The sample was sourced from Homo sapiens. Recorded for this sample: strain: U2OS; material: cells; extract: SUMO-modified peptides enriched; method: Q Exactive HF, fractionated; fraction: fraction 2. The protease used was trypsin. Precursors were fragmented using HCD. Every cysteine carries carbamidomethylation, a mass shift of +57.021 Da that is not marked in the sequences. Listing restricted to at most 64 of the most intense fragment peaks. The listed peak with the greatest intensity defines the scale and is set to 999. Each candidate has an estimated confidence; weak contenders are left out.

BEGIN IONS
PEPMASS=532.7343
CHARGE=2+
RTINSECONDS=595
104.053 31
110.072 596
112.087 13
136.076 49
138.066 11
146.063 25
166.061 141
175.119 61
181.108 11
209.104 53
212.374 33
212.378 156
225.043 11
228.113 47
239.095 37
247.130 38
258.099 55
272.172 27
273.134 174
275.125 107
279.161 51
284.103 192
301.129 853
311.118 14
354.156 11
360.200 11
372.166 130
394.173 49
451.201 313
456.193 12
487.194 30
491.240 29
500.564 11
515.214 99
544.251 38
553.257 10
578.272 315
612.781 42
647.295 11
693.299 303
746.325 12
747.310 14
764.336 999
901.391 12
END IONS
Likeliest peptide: YHAN[Deamidated]SMGQR
Conf.: 99%
Mods: deamidation on N4; Formula: C43H65N15O15S; Error: +3.3 ppm; Matched intensity: 77%; Bond coverage: 7 of 8; Protein match: Homeobox-containing protein 1 (HMBOX1, Q6NT76); Location: 137-145; Order not fixed by the main ion series: G7-Q8
Peak assignments: {"764.336": "y7", "301.129": "b2", "110.072": "imm(H)", "578.272": "y5", "451.201": "y8++", "693.299": "y6", "273.134": "a2", "372.166": "b3", "175.119": "y1", "209.104": "internal HA", "136.076": "imm(Y)", "104.053": "imm(M)", "487.194": "b4", "491.240": "y4", "747.310": "y7-NH3", "112.087": "imm(R-NH3)", "746.325": "y7-H2O", "901.391": "y8", "354.156": "b3-H2O", "181.108": "internal HA-CO", "360.200": "y3"}